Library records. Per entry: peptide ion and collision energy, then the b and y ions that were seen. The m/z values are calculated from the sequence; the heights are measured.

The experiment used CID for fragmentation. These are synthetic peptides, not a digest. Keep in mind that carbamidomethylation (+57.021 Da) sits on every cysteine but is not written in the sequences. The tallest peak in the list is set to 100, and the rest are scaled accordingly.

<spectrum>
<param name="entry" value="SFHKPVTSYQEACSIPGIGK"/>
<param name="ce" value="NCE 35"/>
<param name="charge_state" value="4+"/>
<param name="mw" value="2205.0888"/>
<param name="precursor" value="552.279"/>
<mass_to_charge>159.113 187.624 199.776 204.134 235.108 236.150 292.692 295.492 299.161 317.218 336.208 349.847 372.167 374.240 399.219 416.223 435.547 451.742 459.226 471.293 500.262 512.570 516.263 524.267 541.580 579.275 580.292 584.377 588.296 612.317 630.633 652.817 668.328 671.409 687.335 688.336 696.383 705.340 707.026 755.864 768.351 797.430 805.398 811.867 831.439 868.409 884.462 902.476 945.446 986.501 1030.499 1031.519 1060.036</mass_to_charge>
<I>0.1 0.6 1.0 3.2 3.9 15.0 3.8 1.8 2.5 3.3 6.3 3.7 1.8 1.6 4.0 33.8 22.6 8.0 86.1 100.0 6.6 48.9 11.6 19.2 15.5 15.4 10.4 11.5 14.6 5.3 7.7 46.4 22.9 45.7 8.5 57.2 8.6 7.2 13.0 12.0 20.7 1.1 3.9 42.1 26.9 25.0 0.5 1.3 4.4 0.2 0.2 0.4 0.1</I>
<ann>"y3^2" "y4^2" "b5^3" "y2" "b2" "y5^2" "y6^2" "b8^3" "b5^2" "y3" "y7^2" "b9^3" "b3" "y4" "b7^2" "y8^2" "b11^3" "y9^2" "b12^3" "y5" "b4" "b13^3" "y10^2" "b9^2" "b14^3" "b15^3" "y11^2" "y6" "b10^2" "y17^3" "b17^3" "b11^2" "b18^3" "y7" "b19^3" "b12^2" "b6" "y13^2" "y19^3" "y14^2" "b13^2" "b7" "y15^2" "b14^2" "y8" "b15^2" "b8" "y9" "b17^2" "y18^2" "b19^2" "y10" "y19^2"</ann>
</spectrum>

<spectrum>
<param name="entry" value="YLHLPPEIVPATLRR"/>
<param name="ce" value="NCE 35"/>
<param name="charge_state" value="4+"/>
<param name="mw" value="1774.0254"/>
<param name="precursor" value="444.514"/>
<mass_to_charge>166.114 175.119 182.455 206.134 222.656 238.485 264.152 271.508 273.180 277.155 308.698 309.203 312.679 331.220 352.217 357.224 361.205 384.568 406.759 414.214 416.919 425.727 454.614 463.301 482.269 500.300 527.298 527.822 531.803 534.312 537.995 545.352 576.348 580.329 616.389 624.350 666.372 681.417 713.442 721.403 812.510 850.446 963.530 1062.598 1151.690</mass_to_charge>
<I>0.2 3.9 0.1 0.2 0.1 3.7 0.6 3.7 0.9 5.4 2.3 5.5 15.5 1.1 0.4 100.0 19.4 12.2 69.8 10.1 46.8 43.0 1.8 87.3 23.3 23.5 45.2 45.2 9.9 0.5 3.9 1.5 28.2 0.8 1.8 12.3 0.1 0.5 2.2 0.2 0.2 12.8 7.2 0.4 0.1</I>
<ann>"y2^2" "y1" "y4^3" "y5^3" "y3^2" "y6^3" "b4^2" "y7^3" "y4^2" "b2" "y5^2" "y8^3" "b5^2" "y2" "y9^3" "y6^2" "b6^2" "y10^3" "y7^2" "b3" "y11^3" "b7^2" "y12^3" "y8^2" "b8^2" "y13^3" "b4" "y9^2" "b9^2" "b14^3" "y14^3" "y4" "y10^2" "b10^2" "y5" "b5" "b12^2" "y12^2" "y6" "b6" "y7" "b7" "b8" "b9" "y10"</ann>
</spectrum>

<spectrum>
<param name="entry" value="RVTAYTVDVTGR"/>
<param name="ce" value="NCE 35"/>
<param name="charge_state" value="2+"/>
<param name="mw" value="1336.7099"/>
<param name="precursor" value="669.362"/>
<mass_to_charge>232.140 256.177 333.188 357.224 374.203 396.224 428.262 432.257 453.738 455.735 491.254 503.272 547.283 553.796 582.306 591.312 591.325 646.352 692.373 747.400 791.441 906.468 910.463 981.500 1005.536 1082.548 1106.584 1163.605 1181.616</mass_to_charge>
<I>0.7 0.4 1.3 1.2 0.1 0.7 1.5 73.7 0.7 1.7 0.2 0.3 2.6 1.5 0.9 3.4 3.4 2.6 2.2 4.1 4.4 100.0 4.5 1.6 6.6 8.5 3.3 4.8 13.8</I>
<ann>"y2" "b2" "y3" "b3" "y7^2" "b7^2" "b4" "y4" "b8^2" "y8^2" "y9^2" "b9^2" "y5" "b10^2" "b11^2" "y11^2" "b5" "y6" "b6" "y7" "b7" "b8" "y8" "y9" "b9" "y10" "b10" "b11" "y11"</ann>
</spectrum>

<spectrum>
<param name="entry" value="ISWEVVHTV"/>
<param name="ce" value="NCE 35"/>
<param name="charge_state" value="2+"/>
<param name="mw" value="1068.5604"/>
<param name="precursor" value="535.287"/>
<mass_to_charge>201.123 219.134 228.134 342.190 356.193 387.203 426.224 435.229 455.261 476.748 478.745 516.245 554.330 615.314 683.372 714.382 851.441 869.452 952.489 956.484</mass_to_charge>
<I>22.9 6.7 0.7 1.3 36.2 3.1 24.7 100.0 42.8 25.3 12.2 20.9 30.3 16.8 31.7 20.2 17.2 70.2 4.0 16.2</I>
<ann>"b2" "y2" "y4^2" "y6^2" "y3" "b3" "b7^2" "y7^2" "y4" "b8^2" "y8^2" "b4" "y5" "b5" "y6" "b6" "b7" "y7" "b8" "y8"</ann>
</spectrum>

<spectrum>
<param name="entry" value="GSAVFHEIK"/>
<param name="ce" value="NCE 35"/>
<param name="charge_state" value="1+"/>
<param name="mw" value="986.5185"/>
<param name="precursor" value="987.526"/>
<mass_to_charge>315.166 389.239 462.235 526.298 599.294 673.367 728.336 772.435 841.420 843.472 930.504</mass_to_charge>
<I>0.2 1.1 0.8 13.1 18.8 15.9 83.7 5.6 100.0 4.0 0.6</I>
<ann>"b4" "y3" "b5" "y4" "b6" "y5" "b7" "y6" "b8" "y7" "y8"</ann>
</spectrum>

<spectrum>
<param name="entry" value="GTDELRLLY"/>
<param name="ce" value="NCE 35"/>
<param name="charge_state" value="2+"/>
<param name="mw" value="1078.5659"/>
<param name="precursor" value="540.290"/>
<mass_to_charge>159.076 182.081 274.103 295.165 339.221 393.211 403.146 408.249 449.753 461.256 511.779 516.230 564.350 672.331 677.434 785.415 806.477 898.499 921.504 1022.552</mass_to_charge>
<I>0.8 34.7 1.9 17.4 0.5 6.0 4.9 5.5 76.2 4.1 9.8 8.2 18.8 17.8 14.7 34.6 5.3 100.0 11.6 0.1</I>
<ann>"b2" "y1" "b3" "y2" "y5^2" "b7^2" "b4" "y3" "b8^2" "y7^2" "y8^2" "b5" "y4" "b6" "y5" "b7" "y6" "b8" "y7" "y8"</ann>
</spectrum>

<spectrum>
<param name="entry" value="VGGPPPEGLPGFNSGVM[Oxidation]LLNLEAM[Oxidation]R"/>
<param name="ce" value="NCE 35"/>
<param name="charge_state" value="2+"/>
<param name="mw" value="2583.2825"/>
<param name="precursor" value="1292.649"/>
<mass_to_charge>393.191 408.224 505.277 522.234 634.320 635.318 683.347 691.341 740.368 749.361 804.425 842.413 862.445 890.940 901.478 947.482 958.499 975.529 975.992 1040.514 1089.040 1105.568 1122.565 1137.567 1186.093 1214.604 1219.611 1221.633 1243.114 1278.654 1306.643 1363.664 1365.687 1462.733 1479.729 1609.768 1626.798 1683.819 1722.852 1780.872 1835.936 1893.956 1949.979 1950.978</mass_to_charge>
<I>1.9 0.3 0.3 3.0 3.3 3.7 0.1 2.0 0.3 9.8 36.2 0.2 5.1 1.8 1.8 0.8 1.6 5.0 5.0 0.2 2.8 14.2 9.8 11.7 52.1 40.7 7.7 4.2 7.1 5.0 1.7 0.9 10.5 6.6 12.4 2.5 3.6 2.9 4.0 100.0 8.1 3.8 2.4 10.3</I>
<ann>"y3" "b5" "b6" "y4" "b7" "y5" "y12^2" "b8" "y13^2" "y6" "b9" "y15^2" "y7" "y16^2" "b10" "y17^2" "b11" "y8" "y18^2" "y19^2" "y20^2" "b12" "y9" "y21^2" "y22^2" "y23^2" "b13" "y10" "y24^2" "y11" "b14" "b15" "y12" "b16" "y13" "b17" "y14" "y15" "b18" "y16" "b19" "y17" "b20" "y18"</ann>
</spectrum>

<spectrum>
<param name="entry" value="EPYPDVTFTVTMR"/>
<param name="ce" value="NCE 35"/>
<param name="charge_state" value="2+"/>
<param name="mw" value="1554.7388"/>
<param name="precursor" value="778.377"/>
<mass_to_charge>227.103 306.159 390.166 407.207 428.223 477.758 487.219 506.276 583.797 602.246 607.323 665.329 701.314 713.855 754.392 802.362 855.439 949.430 954.508 1069.535 1149.546 1166.587 1250.594 1329.651 1381.634</mass_to_charge>
<I>0.1 3.2 0.9 32.0 0.1 0.1 0.1 12.8 100.0 0.3 29.9 65.8 1.3 1.4 41.4 0.7 99.9 0.5 16.8 6.9 0.5 28.0 0.1 2.7 0.2</I>
<ann>"b2" "y2" "b3" "y3" "y7^2" "y8^2" "b4" "y4" "y10^2" "b5" "y5" "y11^2" "b6" "y12^2" "y6" "b7" "y7" "b8" "y8" "y9" "b10" "y10" "b11" "y11" "b12"</ann>
</spectrum>

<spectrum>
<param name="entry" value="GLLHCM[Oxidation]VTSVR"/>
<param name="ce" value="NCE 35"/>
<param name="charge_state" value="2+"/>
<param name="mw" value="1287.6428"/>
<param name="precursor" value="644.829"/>
<mass_to_charge>274.187 281.171 284.197 291.147 361.219 414.199 421.256 434.704 462.267 464.723 503.234 508.239 557.773 559.776 561.336 581.286 616.318 708.371 728.322 827.390 868.402 928.438 1005.460 1015.470 1114.538 1118.545</mass_to_charge>
<I>2.2 0.8 1.7 0.1 9.6 0.3 15.7 2.4 15.3 0.3 100.0 1.6 1.3 57.8 9.3 11.4 4.9 13.5 3.4 9.4 61.9 6.3 23.6 2.2 6.5 3.0</I>
<ann>"y2" "y5^2" "b3" "b5^2" "y3" "b7^2" "b4" "y7^2" "y4" "b8^2" "y8^2" "b9^2" "b10^2" "y9^2" "y5" "b5" "y10^2" "y6" "b6" "b7" "y7" "b8" "y8" "b9" "b10" "y9"</ann>
</spectrum>

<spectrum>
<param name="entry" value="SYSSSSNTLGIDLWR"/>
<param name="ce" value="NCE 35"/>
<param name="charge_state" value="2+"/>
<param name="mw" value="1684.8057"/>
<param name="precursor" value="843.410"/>
<mass_to_charge>251.103 338.135 361.198 425.167 474.282 487.277 512.199 544.298 587.814 589.309 599.231 631.330 674.846 702.393 713.274 718.362 759.415 799.894 814.321 872.499 927.405 973.547 984.427 1087.589 1097.511 1174.621 1212.538 1261.654 1325.622 1348.686 1435.718 1511.701</mass_to_charge>
<I>1.6 2.6 10.4 1.0 13.7 0.3 2.2 0.3 0.5 96.4 1.5 0.8 6.0 15.2 3.5 34.2 100.0 1.9 9.4 29.8 15.1 20.8 4.0 15.8 26.0 22.9 8.9 15.0 7.0 9.4 6.5 5.7</I>
<ann>"b2" "b3" "y2" "b4" "y3" "y8^2" "b5" "y9^2" "y10^2" "y4" "b6" "y11^2" "y12^2" "y5" "b7" "y13^2" "y6" "y14^2" "b8" "y7" "b9" "y8" "b10" "y9" "b11" "y10" "b12" "y11" "b13" "y12" "y13" "b14"</ann>
</spectrum>

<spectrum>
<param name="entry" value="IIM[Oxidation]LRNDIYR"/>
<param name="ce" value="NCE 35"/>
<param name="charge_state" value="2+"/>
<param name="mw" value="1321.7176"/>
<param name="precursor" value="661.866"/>
<mass_to_charge>227.175 322.202 338.182 374.211 379.223 418.722 451.266 475.264 487.295 548.782 566.293 605.324 643.396 680.336 757.439 836.437 872.466 949.521 985.550 1096.557 1148.613 1209.641</mass_to_charge>
<I>3.1 0.9 5.9 3.5 2.1 2.2 100.0 8.1 2.8 6.1 5.1 7.3 40.2 9.7 1.2 1.2 72.9 1.3 12.6 0.9 19.1 0.2</I>
<ann>"b2" "b5^2" "y2" "b3" "b6^2" "y6^2" "y3" "y7^2" "b4" "y8^2" "y4" "y9^2" "b5" "y5" "b6" "y6" "b7" "y7" "b8" "y8" "b9" "y9"</ann>
</spectrum>